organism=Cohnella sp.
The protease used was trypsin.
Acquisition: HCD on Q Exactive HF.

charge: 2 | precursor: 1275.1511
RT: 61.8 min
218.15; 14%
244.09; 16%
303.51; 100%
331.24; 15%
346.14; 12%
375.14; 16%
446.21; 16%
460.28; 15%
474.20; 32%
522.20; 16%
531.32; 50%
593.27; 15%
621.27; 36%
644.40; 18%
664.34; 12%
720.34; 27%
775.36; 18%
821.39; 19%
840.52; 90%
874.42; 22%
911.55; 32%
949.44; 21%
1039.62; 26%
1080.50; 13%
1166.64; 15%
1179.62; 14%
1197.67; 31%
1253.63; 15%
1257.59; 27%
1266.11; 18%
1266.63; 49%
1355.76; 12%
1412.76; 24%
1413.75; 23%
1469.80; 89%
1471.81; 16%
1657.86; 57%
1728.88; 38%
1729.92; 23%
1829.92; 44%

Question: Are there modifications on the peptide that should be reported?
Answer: None.

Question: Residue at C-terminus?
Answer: K = lysine.

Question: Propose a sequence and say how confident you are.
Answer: GADMVFVTAGMGGGTGTGAAPVIAELAK (0.99)

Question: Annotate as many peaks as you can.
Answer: 840.52 is y8; 1469.80 is y17; 1657.86 is y19; 531.32 is y5; 1266.63 is p-NH3++; 1829.92 is y21; 1728.88 is y20; 621.27 is b6; 911.55 is y9; 474.20 is b5; 1197.67 is y13; 720.34 is b7; 1039.62 is y11; 1412.76 is y16; 874.42 is b9-H2O; 949.44 is b10; 821.39 is b8; 644.40 is y6; 244.09 is b3; 446.21 is a5; 375.14 is b4; 331.24 is y3; 460.28 is y4; 218.15 is y2; 1080.50 is b11; 1355.76 is y15; 346.14 is DMV internal

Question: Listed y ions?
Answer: y2, y3, y4, y5, y6, y8, y9, y11, y13, y15, y16, y17, y19, y20 and y21.

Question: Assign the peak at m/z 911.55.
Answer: The m/z 911.55 peak is y9, meaning the last 9 residues (APVIAELAK), charge 1+.

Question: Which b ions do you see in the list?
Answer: b3, b4, b5, b6, b7, b8, b10 and b11.

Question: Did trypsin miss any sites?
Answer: It has none.